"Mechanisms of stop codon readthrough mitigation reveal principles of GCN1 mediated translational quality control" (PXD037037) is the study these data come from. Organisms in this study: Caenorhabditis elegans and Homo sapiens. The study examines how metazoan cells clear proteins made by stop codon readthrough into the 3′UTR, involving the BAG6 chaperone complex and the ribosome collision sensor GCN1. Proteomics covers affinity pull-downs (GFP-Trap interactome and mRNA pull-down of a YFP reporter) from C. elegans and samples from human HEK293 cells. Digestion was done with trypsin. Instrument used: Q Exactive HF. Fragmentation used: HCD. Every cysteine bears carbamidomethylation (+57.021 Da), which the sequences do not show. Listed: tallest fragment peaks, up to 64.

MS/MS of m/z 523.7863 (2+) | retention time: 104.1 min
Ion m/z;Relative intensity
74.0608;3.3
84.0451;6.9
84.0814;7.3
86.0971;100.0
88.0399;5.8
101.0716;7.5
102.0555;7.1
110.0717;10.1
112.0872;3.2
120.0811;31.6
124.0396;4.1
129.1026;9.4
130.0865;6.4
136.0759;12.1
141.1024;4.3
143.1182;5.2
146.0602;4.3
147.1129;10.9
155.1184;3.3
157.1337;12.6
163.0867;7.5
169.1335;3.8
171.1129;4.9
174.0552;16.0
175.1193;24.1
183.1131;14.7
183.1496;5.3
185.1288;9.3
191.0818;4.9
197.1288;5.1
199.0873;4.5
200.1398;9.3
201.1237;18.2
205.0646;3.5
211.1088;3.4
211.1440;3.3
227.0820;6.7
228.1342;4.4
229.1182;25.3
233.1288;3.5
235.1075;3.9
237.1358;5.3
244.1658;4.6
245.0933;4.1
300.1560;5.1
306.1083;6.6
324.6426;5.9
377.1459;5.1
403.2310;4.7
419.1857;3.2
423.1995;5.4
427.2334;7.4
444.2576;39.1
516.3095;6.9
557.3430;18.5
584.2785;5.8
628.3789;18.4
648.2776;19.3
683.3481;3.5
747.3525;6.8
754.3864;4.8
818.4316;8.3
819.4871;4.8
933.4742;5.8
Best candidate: SVRTLAEDR
Probability correct: 0.40
Other contenders: -
Measured neutral mass: 1045.558 Da
Annotated peaks:
imm T: 74.0608
imm E-H2O: 84.0451
imm L/I: 86.0971
imm D: 88.0399
imm E: 102.0555
imm R-NH3: 112.0872
y1: 175.1193
y3: 419.1857
b4-NH3: 427.2334
b4: 444.2576
b5: 557.3430
b6: 628.3789